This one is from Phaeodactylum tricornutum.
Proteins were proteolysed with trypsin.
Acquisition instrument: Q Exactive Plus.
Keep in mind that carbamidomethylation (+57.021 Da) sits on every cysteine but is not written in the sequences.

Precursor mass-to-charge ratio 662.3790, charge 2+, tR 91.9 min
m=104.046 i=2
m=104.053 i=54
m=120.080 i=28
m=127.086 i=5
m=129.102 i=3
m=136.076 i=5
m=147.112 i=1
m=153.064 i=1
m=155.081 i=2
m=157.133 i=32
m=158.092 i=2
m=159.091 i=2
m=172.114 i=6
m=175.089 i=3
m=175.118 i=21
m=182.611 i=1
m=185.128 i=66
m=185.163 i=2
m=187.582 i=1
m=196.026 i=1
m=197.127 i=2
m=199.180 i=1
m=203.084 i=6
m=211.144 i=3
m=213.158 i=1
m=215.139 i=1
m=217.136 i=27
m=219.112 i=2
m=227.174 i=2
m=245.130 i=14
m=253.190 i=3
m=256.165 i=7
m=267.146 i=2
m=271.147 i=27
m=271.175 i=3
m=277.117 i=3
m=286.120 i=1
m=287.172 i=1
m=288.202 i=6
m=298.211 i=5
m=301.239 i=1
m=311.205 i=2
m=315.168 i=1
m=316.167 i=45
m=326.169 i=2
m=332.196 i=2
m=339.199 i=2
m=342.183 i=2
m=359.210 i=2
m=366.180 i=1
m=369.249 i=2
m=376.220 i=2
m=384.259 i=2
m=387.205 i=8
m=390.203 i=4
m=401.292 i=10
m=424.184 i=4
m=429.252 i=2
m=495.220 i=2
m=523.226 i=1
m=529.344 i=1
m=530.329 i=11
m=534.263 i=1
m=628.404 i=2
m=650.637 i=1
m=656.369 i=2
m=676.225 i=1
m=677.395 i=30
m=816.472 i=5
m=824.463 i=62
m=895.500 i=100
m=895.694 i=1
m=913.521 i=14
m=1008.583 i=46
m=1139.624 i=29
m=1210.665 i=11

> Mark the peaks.
y7	895.500
b2	185.128
y6	824.463
imm M	104.053
y8	1008.583
b3	316.167
a2	157.133
y5	677.395
y9	1139.624
imm F	120.080
int. ML-CO	217.136
y1	175.118
int. ML	245.130
y10	1210.665
y4	530.329
int. AMLA	387.205
int. AM	203.084
y2	288.202
int. FFE	424.184
int. FEL	390.203
y2-NH3	271.175
int. AM-CO	175.089
int. FE	277.117
int. AF	219.112
y1-NH3	158.092
y5++	339.199
y3-NH3	384.259
int. AFFE	495.220
b4	429.252
int. LAF	332.196
int. LL	227.174
int. AFF	366.180
int. LL-CO	199.180

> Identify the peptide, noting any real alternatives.
LAMLAFFELLR
Probability: 99%
Likely also present: VIYLETIAAVPGMVAAIVR, charge 3, m/z 662.72; its peaks: b2 213.158, b3 376.220, y5 529.344, y8 816.472, y9 913.521